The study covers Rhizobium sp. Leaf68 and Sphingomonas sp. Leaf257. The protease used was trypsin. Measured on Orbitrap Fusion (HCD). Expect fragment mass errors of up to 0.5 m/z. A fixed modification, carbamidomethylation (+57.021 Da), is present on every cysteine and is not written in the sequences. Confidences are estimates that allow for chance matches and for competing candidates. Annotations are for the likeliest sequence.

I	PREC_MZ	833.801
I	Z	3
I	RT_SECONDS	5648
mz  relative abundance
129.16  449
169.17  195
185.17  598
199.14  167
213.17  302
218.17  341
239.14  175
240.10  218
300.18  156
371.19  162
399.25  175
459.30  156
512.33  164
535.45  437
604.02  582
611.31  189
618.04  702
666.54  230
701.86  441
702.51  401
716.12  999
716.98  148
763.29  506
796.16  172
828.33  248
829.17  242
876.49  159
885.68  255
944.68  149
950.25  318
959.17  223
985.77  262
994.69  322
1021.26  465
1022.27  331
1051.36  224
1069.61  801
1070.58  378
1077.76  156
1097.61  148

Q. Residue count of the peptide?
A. The peptide has 24 residues.

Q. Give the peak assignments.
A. 218.17 (y2) | 459.30 (y4) | 1069.61 (y10) | 535.45 (y10(2+)) | 701.86 (y13(2+)) | 959.17 (y18(2+)) | 994.69 (y19(2+)) | 1051.36 (y20(2+)) | 763.29 (y22(3+)) | 796.16 (y23(3+)) | 213.17 (b2) | 399.25 (b4) | 512.33 (b5) | 1097.61 (b11) | 618.04 (b12(2+)) | 666.54 (b13(2+)) | 716.12 (b14(2+)) | 885.68 (b17(2+)) | 950.25 (b18(2+)) | 1021.26 (b20(2+)) | 1077.76 (b21(2+)) | 876.49 (b17-H2O(2+)) | 185.17 (a2) | 371.19 (a4) | 985.77 (b19(2+) or y19-H2O(2+)) | 1070.58 (y10 13C)

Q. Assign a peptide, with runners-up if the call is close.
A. LVGELAKDLTGHPVPEIEAALQKA - very high, 99%